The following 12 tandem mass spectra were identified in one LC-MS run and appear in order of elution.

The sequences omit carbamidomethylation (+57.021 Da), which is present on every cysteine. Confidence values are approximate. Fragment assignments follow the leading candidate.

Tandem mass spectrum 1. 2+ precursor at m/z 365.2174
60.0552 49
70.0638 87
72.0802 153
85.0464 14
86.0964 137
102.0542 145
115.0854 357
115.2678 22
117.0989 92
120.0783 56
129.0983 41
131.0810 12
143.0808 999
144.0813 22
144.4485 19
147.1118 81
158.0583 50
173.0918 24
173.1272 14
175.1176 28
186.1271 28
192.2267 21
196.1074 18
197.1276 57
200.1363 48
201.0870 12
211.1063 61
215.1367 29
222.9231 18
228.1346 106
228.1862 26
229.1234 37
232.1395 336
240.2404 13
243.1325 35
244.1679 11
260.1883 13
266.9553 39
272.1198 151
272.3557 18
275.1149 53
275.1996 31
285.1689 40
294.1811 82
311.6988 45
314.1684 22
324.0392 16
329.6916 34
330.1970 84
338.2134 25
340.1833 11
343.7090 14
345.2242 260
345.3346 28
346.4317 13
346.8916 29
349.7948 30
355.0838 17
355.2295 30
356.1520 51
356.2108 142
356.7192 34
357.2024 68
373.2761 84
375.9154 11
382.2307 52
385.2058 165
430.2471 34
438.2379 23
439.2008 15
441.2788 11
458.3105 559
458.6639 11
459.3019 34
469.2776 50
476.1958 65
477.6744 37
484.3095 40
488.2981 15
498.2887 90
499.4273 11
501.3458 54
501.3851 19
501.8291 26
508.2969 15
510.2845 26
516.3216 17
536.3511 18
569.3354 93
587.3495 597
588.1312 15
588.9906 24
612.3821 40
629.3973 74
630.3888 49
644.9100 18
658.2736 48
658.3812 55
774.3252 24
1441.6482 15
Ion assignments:
m/z 175.1176: y1
m/z 232.1395: y2
m/z 345.2242: y3
m/z 458.3105: y4
m/z 587.3495: y5
m/z 294.1811: y5^2+
m/z 658.3812: y6
m/z 329.6916: y6^2+
m/z 143.0808: b2
m/z 272.1198: b3
m/z 385.2058: b4
m/z 498.2887: b5
m/z 441.2788: y4-17
m/z 569.3354: y5-18
m/z 285.1689: y5-18^2+
m/z 115.0854: a2
m/z 356.2108: precursor-18^2+
m/z 173.0918: internal AE-28
m/z 201.0870: internal AE
m/z 215.1367: internal EI-28
m/z 243.1325: internal EI
m/z 314.1684: internal AEI
m/z 86.0964: immonium L/I
m/z 102.0542: immonium E
Assignment: AAEILGR 99%
Precursor mass error: +3.0 ppm
Stretches of unproven order: none

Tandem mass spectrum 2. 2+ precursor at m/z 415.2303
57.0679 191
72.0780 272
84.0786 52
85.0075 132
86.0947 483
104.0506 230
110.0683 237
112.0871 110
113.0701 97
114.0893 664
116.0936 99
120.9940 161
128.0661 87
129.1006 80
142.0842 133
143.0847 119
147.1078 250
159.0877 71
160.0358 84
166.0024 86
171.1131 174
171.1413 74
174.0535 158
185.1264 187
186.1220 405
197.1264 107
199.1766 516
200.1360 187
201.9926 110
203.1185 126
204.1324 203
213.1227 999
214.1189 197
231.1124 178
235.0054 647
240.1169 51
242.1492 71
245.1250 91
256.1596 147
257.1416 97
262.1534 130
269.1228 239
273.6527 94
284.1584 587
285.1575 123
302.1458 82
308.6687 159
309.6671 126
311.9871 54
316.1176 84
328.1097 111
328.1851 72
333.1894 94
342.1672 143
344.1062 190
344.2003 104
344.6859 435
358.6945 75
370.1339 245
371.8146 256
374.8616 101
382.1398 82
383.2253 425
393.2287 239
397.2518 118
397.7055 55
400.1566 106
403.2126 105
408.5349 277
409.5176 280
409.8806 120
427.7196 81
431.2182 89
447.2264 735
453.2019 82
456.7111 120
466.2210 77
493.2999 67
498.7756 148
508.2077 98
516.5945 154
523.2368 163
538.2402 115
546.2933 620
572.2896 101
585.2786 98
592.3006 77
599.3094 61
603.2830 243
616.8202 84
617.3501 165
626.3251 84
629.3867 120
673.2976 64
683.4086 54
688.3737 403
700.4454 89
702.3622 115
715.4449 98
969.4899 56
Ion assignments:
m/z 204.1324: y2
m/z 466.2210: y4
m/z 603.2830: y5
m/z 302.1458: y5^2+
m/z 626.3251: b5
m/z 129.1006: y1-18
m/z 186.1220: y2-18
m/z 585.2786: y5-18
m/z 199.1766: a2
m/z 86.0947: immonium L/I
m/z 110.0683: immonium H
Assignment: LIHFDGK 90%
Precursor mass error: -4.0 ppm
Protein: Protein disulfide-isomerase (L484_007658, W9RV77)
Location: 284-290
Stretches of unproven order: F4-D5, G6-K7

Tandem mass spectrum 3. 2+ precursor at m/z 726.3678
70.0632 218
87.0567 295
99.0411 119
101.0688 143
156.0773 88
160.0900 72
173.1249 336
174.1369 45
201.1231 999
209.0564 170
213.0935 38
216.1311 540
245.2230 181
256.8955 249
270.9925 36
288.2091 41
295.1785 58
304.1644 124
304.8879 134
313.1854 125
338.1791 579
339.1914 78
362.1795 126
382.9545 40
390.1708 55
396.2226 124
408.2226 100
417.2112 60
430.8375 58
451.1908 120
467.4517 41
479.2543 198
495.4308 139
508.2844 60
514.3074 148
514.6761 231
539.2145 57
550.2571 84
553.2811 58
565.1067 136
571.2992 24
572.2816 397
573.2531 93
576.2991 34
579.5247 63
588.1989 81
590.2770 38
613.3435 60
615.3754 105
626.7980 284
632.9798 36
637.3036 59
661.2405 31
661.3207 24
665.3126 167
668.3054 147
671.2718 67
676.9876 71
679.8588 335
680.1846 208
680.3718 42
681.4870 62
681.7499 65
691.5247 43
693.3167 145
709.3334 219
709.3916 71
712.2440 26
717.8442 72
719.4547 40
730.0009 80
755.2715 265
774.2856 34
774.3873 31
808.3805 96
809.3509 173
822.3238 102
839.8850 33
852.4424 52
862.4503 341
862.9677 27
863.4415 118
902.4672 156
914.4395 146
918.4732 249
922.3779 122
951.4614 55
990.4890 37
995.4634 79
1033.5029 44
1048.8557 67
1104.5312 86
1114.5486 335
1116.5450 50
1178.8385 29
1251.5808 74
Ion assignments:
m/z 338.1791: y2
m/z 550.2571: y4
m/z 862.4503: y7
m/z 990.4890: y8
m/z 1104.5312: y10
m/z 1251.5808: y11
m/z 201.1231: b2
m/z 774.3873: b8
m/z 902.4672: b9
m/z 1114.5486: b11
m/z 661.3207: y5-17
m/z 572.2816: b6-18
m/z 573.2531: b6-17
m/z 173.1249: a2
m/z 717.8442: precursor-17^2+
m/z 304.1644: internal VFG
m/z 313.1854: internal PSK
m/z 70.0632: immonium P
m/z 101.0688: immonium Q
Assignment: TVFGGQPSKPDYR 99%
Precursor mass error: +0.4 ppm
Stretches of unproven order: T1-V2, P7-S8, P10-D11, Y12-R13

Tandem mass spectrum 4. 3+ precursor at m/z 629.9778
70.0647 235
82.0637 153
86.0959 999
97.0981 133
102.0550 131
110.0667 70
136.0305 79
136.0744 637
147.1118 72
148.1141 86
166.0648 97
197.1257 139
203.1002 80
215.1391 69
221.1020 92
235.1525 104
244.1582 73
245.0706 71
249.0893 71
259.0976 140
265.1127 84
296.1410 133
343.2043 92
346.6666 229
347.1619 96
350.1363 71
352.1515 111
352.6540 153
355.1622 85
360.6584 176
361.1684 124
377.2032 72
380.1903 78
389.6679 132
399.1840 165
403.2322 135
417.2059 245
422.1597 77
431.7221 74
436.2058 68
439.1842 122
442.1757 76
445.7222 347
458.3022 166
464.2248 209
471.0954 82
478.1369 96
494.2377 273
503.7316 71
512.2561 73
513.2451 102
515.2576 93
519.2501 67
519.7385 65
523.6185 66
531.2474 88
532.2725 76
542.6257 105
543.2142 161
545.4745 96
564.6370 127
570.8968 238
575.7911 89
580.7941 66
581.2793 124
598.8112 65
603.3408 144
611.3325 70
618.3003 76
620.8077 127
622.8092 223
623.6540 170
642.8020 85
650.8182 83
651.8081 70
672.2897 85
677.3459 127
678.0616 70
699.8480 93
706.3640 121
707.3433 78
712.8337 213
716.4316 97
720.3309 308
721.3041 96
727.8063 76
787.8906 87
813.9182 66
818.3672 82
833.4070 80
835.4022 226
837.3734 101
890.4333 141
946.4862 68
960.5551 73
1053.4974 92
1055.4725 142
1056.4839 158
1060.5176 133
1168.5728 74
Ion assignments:
m/z 147.1118: y1
m/z 706.3640: y6
m/z 835.4022: y7
m/z 1055.4725: y9
m/z 1168.5728: y10
m/z 380.1903: b3
m/z 494.2377: b4
m/z 720.3309: b6
m/z 833.4070: b7
m/z 417.2059: b7^2+
m/z 890.4333: b8
m/z 445.7222: b8^2+
m/z 1053.4974: b9
m/z 712.8337: b12^2+
m/z 818.3672: y7-17
m/z 519.2501: y9-18^2+
m/z 519.7385: y9-17^2+
m/z 575.7911: y10-18^2+
m/z 352.1515: b6-17^2+
m/z 350.1363: internal GYE
m/z 70.0647: immonium P
m/z 86.0959: immonium L/I
m/z 102.0550: immonium E
m/z 136.0744: immonium Y
m/z 1056.4839: y9 isotope
Assignment: IHENPELGYEEIETSK 90%
Precursor mass error: +11.5 ppm
Protein: IAA-amino acid hydrolase ILR1-like 4 (L484_008120, W9QMT6)
Location: 59-74
Stretches of unproven order: I1-E3, P5-E6, E11-I12, E13-S15

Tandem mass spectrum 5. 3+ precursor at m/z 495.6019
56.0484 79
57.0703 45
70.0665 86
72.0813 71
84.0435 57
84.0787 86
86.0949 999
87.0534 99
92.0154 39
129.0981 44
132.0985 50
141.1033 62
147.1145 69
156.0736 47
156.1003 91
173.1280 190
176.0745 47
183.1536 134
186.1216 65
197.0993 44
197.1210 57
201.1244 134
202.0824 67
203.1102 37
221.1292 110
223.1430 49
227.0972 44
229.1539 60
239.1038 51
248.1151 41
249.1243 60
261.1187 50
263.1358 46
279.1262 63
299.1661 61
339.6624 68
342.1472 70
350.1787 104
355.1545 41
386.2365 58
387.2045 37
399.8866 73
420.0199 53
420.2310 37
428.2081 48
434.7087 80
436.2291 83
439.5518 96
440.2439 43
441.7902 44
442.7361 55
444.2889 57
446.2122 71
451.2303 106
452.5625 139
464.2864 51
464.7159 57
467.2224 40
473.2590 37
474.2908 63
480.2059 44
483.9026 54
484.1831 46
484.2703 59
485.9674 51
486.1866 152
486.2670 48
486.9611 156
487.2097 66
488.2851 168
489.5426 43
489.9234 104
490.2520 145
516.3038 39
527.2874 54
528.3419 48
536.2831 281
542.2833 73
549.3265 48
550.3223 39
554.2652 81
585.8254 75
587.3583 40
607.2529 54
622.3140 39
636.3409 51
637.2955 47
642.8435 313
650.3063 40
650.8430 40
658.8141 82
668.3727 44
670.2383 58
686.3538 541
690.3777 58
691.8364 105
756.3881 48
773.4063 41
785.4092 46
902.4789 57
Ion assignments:
m/z 436.2291: y3
m/z 636.3409: y5
m/z 773.4063: y6
m/z 387.2045: y6^2+
m/z 451.2303: y7^2+
m/z 536.2831: y9^2+
m/z 585.8254: y10^2+
m/z 642.8435: y11^2+
m/z 686.3538: y12^2+
m/z 201.1244: b2
m/z 756.3881: y6-17
m/z 527.2874: y9-18^2+
m/z 173.1280: a2
m/z 489.9234: precursor-17^3+
m/z 72.0813: immonium V
m/z 84.0435: immonium Q-17
m/z 86.0949: immonium L/I
Assignment: ISNVGLQHSLNFR 99%
Precursor mass error: -3.8 ppm
Stretches of unproven order: G5-L6, S9-L10, N11-R13

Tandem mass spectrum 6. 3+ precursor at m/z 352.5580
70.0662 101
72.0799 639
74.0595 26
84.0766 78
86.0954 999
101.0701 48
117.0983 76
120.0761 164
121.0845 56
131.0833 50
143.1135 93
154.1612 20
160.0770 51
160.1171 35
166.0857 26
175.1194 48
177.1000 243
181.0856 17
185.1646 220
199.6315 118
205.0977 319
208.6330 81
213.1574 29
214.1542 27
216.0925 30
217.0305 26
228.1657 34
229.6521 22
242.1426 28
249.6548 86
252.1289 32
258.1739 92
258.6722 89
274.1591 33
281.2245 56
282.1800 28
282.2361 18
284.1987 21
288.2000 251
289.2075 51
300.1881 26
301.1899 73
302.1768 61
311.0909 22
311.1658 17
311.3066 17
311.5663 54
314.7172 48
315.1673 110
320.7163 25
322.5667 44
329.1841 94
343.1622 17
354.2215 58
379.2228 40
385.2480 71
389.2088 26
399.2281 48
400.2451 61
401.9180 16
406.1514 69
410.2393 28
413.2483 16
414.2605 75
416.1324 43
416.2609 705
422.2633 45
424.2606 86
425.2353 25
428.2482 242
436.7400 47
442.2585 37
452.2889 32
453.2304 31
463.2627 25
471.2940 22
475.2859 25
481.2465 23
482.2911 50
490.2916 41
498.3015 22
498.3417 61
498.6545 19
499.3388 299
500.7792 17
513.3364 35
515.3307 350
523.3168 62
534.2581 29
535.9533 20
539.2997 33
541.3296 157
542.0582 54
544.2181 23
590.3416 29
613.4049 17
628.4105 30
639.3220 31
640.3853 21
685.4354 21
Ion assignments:
m/z 175.1194: y1
m/z 288.2000: y2
m/z 416.2609: y3
m/z 208.6330: y3^2+
m/z 515.3307: y4
m/z 628.4105: y5
m/z 685.4354: y6
m/z 422.2633: y8^2+
m/z 213.1574: b2
m/z 300.1881: b3
m/z 428.2482: b5
m/z 541.3296: b6
m/z 399.2281: y3-17
m/z 498.3015: y4-17
m/z 249.6548: y4-17^2+
m/z 413.2483: y8-18^2+
m/z 282.1800: b3-18
m/z 410.2393: b5-18
m/z 523.3168: b6-18
m/z 185.1646: a2
m/z 513.3364: a6
m/z 315.1673: internal VSAG
m/z 72.0799: immonium V
m/z 86.0954: immonium L/I
m/z 101.0701: immonium Q
Assignment: LVSAGIVQIR 99%
Precursor mass error: +2.2 ppm
Protein: Heat shock protein STI (L484_019004, W9R4M6)
Location: 565-574
Stretches of unproven order: L1-V2

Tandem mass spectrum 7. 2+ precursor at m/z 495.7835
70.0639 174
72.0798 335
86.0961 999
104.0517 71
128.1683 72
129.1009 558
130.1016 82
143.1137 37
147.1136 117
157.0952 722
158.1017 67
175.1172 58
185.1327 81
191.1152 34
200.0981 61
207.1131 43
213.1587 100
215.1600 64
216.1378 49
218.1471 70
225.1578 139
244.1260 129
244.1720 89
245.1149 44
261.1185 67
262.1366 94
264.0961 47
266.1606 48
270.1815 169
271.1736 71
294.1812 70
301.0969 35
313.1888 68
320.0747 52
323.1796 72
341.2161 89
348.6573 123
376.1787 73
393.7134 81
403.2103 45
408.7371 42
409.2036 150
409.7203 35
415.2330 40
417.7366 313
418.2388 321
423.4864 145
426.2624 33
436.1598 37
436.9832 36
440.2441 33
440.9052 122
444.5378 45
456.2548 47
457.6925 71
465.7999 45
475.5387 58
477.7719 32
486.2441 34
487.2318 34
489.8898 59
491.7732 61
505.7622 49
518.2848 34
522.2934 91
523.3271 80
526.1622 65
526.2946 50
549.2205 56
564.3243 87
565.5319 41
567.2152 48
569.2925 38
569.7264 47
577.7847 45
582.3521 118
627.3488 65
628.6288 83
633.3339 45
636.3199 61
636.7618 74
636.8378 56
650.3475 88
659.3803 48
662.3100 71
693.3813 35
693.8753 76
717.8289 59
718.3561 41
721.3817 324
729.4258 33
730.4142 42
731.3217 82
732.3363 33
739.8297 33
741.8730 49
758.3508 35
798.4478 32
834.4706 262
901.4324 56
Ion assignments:
m/z 147.1136: y1
m/z 262.1366: y2
m/z 409.2036: y3
m/z 522.2934: y4
m/z 650.3475: y5
m/z 721.3817: y6
m/z 834.4706: y7
m/z 417.7366: y7^2+
m/z 157.0952: b2
m/z 270.1815: b3
m/z 341.2161: b4
m/z 582.3521: b6
m/z 729.4258: b7
m/z 244.1260: y2-18
m/z 245.1149: y2-17
m/z 633.3339: y5-17
m/z 408.7371: y7-18^2+
m/z 129.1009: a2
m/z 213.1587: internal VI
m/z 72.0798: immonium V
m/z 86.0961: immonium L/I
m/z 418.2388: y7^2+ isotope
Assignment: GVIAQIFDK 99%
Precursor mass error: -2.2 ppm
Protein: Eukaryotic translation initiation factor 4G (L484_008016, W9QJ22)
Location: 491-499
Stretches of unproven order: G1-V2

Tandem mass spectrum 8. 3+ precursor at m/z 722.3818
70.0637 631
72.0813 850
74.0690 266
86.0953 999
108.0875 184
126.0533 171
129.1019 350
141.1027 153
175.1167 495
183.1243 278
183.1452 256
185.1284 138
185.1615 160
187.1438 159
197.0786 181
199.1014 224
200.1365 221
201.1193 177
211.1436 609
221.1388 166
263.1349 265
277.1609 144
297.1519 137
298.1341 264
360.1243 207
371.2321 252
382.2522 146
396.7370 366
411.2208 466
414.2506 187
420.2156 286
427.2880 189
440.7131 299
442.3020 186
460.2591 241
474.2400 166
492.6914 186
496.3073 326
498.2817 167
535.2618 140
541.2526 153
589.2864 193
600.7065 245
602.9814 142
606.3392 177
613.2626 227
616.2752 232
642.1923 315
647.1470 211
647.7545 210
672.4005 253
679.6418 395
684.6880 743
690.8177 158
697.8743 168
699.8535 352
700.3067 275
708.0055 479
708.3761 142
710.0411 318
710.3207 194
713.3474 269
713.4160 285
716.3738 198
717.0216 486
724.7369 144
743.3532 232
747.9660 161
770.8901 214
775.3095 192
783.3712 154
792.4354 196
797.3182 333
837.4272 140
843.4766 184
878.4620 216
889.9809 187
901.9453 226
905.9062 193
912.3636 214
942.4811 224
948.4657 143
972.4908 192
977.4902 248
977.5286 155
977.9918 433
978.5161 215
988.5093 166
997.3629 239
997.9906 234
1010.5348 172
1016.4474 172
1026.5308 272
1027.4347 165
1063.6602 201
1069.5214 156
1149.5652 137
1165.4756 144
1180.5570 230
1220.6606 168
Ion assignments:
m/z 175.1167: y1
m/z 589.2864: y5
m/z 699.8535: y12^2+
m/z 770.8901: y14^2+
m/z 942.4811: y17^2+
m/z 977.9918: y18^2+
m/z 1026.5308: y19^2+
m/z 684.6880: y19^3+
m/z 211.1436: b2
m/z 411.2208: b4
m/z 837.4272: b16-18^2+
m/z 901.9453: b17-18^2+
m/z 183.1452: a2
m/z 716.3738: precursor-18^3+
m/z 298.1341: internal PAE
m/z 70.0637: immonium P
m/z 72.0813: immonium V
m/z 86.0953: immonium L/I
Assignment: IPAEITAALEPIKDNDEAVR 90%
Precursor mass error: -6.5 ppm
Protein: Methylenetetrahydrofolate reductase (L484_024666, W9R4J3)
Location: 199-218
Stretches of unproven order: I5-T6, L9-N15, D16-V19

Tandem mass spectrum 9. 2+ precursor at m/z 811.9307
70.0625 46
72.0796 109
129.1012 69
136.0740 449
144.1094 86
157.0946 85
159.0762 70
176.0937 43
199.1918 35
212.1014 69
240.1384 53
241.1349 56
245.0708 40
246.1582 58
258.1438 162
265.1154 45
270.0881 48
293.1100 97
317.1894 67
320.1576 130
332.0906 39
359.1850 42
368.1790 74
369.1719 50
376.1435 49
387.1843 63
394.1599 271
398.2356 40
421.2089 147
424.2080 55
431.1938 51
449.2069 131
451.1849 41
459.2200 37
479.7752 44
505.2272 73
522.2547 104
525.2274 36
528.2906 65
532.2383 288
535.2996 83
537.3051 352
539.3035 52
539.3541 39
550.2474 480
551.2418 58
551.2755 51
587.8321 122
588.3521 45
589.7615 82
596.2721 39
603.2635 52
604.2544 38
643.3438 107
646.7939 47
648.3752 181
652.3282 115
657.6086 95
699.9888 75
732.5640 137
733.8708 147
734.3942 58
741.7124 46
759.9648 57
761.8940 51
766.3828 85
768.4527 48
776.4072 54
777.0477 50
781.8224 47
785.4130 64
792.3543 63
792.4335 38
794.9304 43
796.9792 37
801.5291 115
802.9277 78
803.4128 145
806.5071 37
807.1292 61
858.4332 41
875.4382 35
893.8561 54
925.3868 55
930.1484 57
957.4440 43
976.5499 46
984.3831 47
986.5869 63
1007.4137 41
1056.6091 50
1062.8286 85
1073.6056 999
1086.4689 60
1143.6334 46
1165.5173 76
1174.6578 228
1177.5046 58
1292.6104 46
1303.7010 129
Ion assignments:
m/z 246.1582: y2
m/z 317.1894: y3
m/z 535.2996: y5
m/z 648.3752: y6
m/z 976.5499: y10
m/z 1073.6056: y11
m/z 537.3051: y11^2+
m/z 1174.6578: y12
m/z 587.8321: y12^2+
m/z 1303.7010: y13
m/z 733.8708: y14^2+
m/z 157.0946: b2
m/z 320.1576: b3
m/z 449.2069: b4
m/z 550.2474: b5
m/z 479.7752: y10-18^2+
m/z 528.2906: y11-18^2+
m/z 643.3438: y13-18^2+
m/z 431.1938: b4-18
m/z 532.2383: b5-18
m/z 957.4440: b10-18
m/z 129.1012: a2
m/z 421.2089: a4
m/z 522.2547: a5
m/z 802.9277: precursor-18^2+
m/z 803.4128: precursor-17^2+
m/z 159.0762: internal GT
m/z 212.1014: internal PGG
m/z 265.1154: internal YE-28
m/z 293.1100: internal YE
m/z 394.1599: internal YET
m/z 70.0625: immonium P
m/z 72.0796: immonium V
m/z 136.0740: immonium Y
Assignment: GVYETPGGTILFAAAR 99%
Precursor mass error: +0.3 ppm
Protein: argininosuccinate synthase (L484_002180, W9S1K2)
Location: 796-811
Stretches of unproven order: G1-V2, G7-I10, F12-A13, A15-R16

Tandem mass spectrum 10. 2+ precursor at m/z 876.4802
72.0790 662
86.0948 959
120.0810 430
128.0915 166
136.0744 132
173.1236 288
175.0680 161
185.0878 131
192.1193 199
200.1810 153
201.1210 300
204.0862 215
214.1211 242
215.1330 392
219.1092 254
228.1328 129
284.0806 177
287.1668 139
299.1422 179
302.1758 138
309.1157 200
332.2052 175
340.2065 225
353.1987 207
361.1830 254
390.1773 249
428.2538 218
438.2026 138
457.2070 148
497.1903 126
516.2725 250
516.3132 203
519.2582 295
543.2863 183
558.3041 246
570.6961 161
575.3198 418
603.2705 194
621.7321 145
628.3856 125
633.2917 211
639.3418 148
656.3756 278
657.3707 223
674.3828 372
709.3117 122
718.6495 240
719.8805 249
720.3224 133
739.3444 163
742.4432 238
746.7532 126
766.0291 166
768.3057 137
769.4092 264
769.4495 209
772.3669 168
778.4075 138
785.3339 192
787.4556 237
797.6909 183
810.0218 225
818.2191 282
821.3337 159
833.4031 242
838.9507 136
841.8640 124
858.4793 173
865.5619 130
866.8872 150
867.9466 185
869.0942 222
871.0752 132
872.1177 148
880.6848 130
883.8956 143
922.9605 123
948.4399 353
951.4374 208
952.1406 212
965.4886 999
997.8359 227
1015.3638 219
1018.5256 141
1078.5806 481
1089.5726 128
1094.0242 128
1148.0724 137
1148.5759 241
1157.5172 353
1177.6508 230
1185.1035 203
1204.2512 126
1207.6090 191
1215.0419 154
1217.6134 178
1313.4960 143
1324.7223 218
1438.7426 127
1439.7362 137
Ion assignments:
m/z 965.4886: y9
m/z 1078.5806: y10
m/z 1177.6508: y11
m/z 1324.7223: y12
m/z 1438.7426: y13
m/z 719.8805: y13^2+
m/z 769.4092: y14^2+
m/z 428.2538: b4
m/z 575.3198: b5
m/z 674.3828: b6
m/z 787.4556: b7
m/z 201.1210: y2-17
m/z 287.1668: y3-18
m/z 656.3756: b6-18
m/z 657.3707: b6-17
m/z 769.4495: b7-18
m/z 361.1830: internal VNF
m/z 72.0790: immonium V
m/z 86.0948: immonium L/I
m/z 120.0810: immonium F
m/z 136.0744: immonium Y
m/z 1439.7362: y13 isotope
Assignment: LTVNFVLPYASELSAK 90%
Precursor mass error: -2.7 ppm
Protein: ATP synthase subunit delta', mitochondrial (L484_008025, W9QU14)
Location: 72-87
Stretches of unproven order: L1-T2, P8-K16

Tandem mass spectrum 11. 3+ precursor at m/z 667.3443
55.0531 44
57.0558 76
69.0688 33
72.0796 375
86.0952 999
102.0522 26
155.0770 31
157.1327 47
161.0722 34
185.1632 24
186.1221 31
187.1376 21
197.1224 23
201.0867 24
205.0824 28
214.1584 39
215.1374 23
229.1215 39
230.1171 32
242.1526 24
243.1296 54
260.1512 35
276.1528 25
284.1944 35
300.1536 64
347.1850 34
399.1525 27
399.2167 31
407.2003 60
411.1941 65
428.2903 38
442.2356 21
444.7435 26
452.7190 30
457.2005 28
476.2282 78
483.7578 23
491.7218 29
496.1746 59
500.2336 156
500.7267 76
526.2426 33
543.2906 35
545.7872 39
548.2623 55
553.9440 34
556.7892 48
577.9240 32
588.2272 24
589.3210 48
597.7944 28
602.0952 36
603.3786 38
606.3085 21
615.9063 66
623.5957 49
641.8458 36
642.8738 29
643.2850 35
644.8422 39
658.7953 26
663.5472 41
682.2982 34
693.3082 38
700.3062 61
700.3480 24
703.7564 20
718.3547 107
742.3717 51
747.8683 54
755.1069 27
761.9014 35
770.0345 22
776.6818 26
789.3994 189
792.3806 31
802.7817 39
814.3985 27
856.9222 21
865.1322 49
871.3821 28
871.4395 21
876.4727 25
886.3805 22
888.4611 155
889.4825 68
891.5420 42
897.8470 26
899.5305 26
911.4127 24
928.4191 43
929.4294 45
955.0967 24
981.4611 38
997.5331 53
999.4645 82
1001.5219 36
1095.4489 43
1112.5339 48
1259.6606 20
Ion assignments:
m/z 276.1528: y2
m/z 347.1850: y3
m/z 476.2282: y4
m/z 589.3210: y5
m/z 718.3547: y6
m/z 789.3994: y7
m/z 888.4611: y8
m/z 444.7435: y8^2+
m/z 242.1526: b2
m/z 500.2336: b4
m/z 700.3062: b6
m/z 928.4191: b8
m/z 999.4645: b9
m/z 1112.5339: b10
m/z 700.3480: y6-18
m/z 871.4395: y8-17
m/z 641.8458: y12-18^2+
m/z 742.3717: y14-17^2+
m/z 682.2982: b6-18
m/z 911.4127: b8-17
m/z 981.4611: b9-18
m/z 214.1584: a2
m/z 201.0867: internal EA
m/z 284.1944: internal AIV
m/z 300.1536: internal IDA
m/z 72.0796: immonium V
m/z 86.0952: immonium L/I
m/z 929.4294: b8 isotope
Assignment: QLEEAEIDAIVAEIEAEK 99%
Precursor mass error: +5.7 ppm
Protein: Proteasome subunit alpha type (L484_026660, W9SKJ6)
Location: 208-225
Stretches of unproven order: Q1-L2, A5-E6, I7-D8, E17-K18

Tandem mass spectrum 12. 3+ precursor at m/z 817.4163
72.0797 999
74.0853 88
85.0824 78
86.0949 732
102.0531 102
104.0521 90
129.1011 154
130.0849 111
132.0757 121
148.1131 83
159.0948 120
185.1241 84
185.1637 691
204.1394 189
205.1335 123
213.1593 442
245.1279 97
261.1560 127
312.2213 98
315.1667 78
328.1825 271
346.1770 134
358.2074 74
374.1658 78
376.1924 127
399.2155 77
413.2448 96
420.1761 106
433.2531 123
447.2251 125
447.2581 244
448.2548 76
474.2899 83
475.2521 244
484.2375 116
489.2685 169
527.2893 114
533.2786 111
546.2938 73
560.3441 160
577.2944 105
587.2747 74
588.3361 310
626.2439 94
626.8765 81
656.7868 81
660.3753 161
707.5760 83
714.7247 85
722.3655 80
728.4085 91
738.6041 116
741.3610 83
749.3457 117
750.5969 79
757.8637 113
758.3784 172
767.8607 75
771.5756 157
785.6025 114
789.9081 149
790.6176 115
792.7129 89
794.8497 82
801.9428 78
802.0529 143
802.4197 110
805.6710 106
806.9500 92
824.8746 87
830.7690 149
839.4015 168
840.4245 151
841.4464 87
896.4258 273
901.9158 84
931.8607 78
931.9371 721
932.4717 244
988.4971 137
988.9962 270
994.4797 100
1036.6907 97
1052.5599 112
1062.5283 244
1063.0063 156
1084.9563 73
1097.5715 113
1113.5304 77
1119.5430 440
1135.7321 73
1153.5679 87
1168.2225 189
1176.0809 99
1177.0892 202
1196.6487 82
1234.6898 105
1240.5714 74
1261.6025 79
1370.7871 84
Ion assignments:
m/z 840.4245: y8
m/z 1052.5599: y10
m/z 722.3655: y13^2+
m/z 757.8637: y14^2+
m/z 839.4015: y15^2+
m/z 896.4258: y16^2+
m/z 931.9371: y17^2+
m/z 988.4971: y18^2+
m/z 1119.5430: y20^2+
m/z 1176.0809: y21^2+
m/z 213.1593: b2
m/z 328.1825: b3
m/z 475.2521: b4
m/z 588.3361: b5
m/z 129.1011: y1-18
m/z 130.0849: y1-17
m/z 315.1667: y3-18
m/z 749.3457: y14-17^2+
m/z 185.1637: a2
m/z 447.2581: a4
m/z 560.3441: a5
m/z 261.1560: internal FL
m/z 489.2685: internal LDFL
m/z 72.0797: immonium V
m/z 86.0949: immonium L/I
m/z 102.0531: immonium E
m/z 988.9962: y18^2+ isotope
Assignment: VLDFLANYADEFLVHGVDVEGK 99%
Precursor mass error: +4.3 ppm
Protein: 1-(5-phosphoribosyl)-5-[(5-phosphoribosylamino)methylideneamino] imidazole-4-carboxamide isomerase HISN3, chloroplastic (L484_015384, W9RG35)
Location: 219-240
Stretches of unproven order: D10-F12, L13-V14, H15-K22

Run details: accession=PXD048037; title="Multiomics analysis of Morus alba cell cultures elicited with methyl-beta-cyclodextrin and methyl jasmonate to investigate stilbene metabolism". The sample material stems from Morus alba. The sample: material: suspension culture cells; extract: total protein, phenol extraction, tryptic digest. Digestion protease: trypsin. The fragmentation method was CID, and the measurements were made on 6550 iFunnel Q-TOF LC/MS.